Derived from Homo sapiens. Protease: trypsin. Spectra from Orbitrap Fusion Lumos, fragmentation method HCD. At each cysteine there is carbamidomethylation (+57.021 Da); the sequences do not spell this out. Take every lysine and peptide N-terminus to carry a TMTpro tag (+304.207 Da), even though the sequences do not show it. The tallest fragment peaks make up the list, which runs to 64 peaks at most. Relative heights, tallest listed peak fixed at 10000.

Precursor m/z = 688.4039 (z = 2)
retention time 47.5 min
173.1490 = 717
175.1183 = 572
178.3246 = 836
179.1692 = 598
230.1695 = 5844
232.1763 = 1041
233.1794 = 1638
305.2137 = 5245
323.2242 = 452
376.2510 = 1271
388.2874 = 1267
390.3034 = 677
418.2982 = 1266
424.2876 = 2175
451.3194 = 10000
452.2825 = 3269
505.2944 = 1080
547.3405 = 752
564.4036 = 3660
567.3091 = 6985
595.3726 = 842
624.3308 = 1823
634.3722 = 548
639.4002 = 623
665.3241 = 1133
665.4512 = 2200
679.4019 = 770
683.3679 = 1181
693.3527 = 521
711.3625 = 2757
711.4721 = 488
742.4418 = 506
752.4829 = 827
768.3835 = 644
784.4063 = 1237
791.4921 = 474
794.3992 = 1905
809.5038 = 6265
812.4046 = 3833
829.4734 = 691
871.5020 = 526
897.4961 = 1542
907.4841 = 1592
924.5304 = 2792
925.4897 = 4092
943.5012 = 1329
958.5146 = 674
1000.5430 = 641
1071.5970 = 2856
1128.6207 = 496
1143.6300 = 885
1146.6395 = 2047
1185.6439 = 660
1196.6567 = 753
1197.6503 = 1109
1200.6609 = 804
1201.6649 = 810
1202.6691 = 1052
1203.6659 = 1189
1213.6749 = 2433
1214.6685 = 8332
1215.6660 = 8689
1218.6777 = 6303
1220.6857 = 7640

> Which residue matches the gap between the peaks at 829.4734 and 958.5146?
The gap amounts to 129.0412; the matching residue is glutamate (E) at residue mass 129.0426.

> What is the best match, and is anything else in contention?
IESFGSK [high]

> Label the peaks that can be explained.
451.3194 y1, 595.3726 y3, 742.4418 y4, 829.4734 y5, 958.5146 y6, 418.2982 b1, 547.3405 b2, 634.3722 b3, 925.4897 b6, 907.4841 b6-H2O, 390.3034 a1, 897.4961 a6, 679.4019 parent-H2O++, 305.2137 cleaved tag

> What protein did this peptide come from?
Peptidyl-prolyl cis-trans isomerase F, mitochondrial (PPIF, P30405), residues 184 to 190.

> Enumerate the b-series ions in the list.
b1, b2, b3 and b6.

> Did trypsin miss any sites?
None present.